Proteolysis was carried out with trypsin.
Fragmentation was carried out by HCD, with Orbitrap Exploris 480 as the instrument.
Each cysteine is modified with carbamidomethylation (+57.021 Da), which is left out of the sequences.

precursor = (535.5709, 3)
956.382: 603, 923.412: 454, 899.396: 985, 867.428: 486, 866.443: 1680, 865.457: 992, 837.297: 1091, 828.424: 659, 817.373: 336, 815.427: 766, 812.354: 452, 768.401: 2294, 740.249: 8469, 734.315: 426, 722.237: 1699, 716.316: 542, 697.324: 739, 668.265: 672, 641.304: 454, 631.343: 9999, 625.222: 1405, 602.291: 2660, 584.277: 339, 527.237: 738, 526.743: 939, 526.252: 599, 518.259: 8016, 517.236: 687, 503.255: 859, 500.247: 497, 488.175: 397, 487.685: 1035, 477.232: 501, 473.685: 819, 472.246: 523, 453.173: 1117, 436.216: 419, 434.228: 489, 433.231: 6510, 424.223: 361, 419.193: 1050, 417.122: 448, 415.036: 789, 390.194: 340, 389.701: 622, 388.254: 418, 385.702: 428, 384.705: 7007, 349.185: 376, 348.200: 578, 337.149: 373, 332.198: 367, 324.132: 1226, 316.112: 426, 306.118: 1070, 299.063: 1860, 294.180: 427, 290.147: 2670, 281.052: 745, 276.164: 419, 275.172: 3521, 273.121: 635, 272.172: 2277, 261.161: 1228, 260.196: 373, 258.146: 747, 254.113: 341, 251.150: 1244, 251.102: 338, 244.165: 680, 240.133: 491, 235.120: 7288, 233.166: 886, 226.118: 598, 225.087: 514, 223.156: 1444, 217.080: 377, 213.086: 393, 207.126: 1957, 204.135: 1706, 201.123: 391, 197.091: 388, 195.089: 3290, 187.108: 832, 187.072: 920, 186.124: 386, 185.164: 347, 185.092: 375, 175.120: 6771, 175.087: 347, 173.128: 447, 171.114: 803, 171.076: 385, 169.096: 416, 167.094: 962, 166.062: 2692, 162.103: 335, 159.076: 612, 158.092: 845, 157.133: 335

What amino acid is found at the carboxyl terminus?
Arginine [R].

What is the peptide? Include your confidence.
HGEEGDDPHIVEDR
Conf.: confident

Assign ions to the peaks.
158.092 → y1-NH3
159.076 → internal GE-CO
167.094 → a2
175.120 → y1
185.092 → internal DP-CO
187.072 → internal GE
195.089 → b2
207.126 → internal PH-CO
213.086 → internal DP
223.156 → internal HI-CO
235.120 → internal PH
251.150 → internal HI
273.121 → y2-NH3
290.147 → y2
306.118 → b3-H2O
316.112 → internal GEE
324.132 → b3
384.705 → y6 2+
419.193 → y3
424.223 → y7-H2O 2+
433.231 → y7 2+
453.173 → b4
487.685 → b9 2+
500.247 → y4-H2O
518.259 → y4
625.222 → b6
631.343 → y5
722.237 → b7-H2O
740.249 → b7
768.401 → y6
837.297 → b8
865.457 → y7

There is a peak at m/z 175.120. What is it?
Ion: y1. m/z: 175.120. Corresponds to the last residue (R), charge 1+.

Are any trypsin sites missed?
It has none.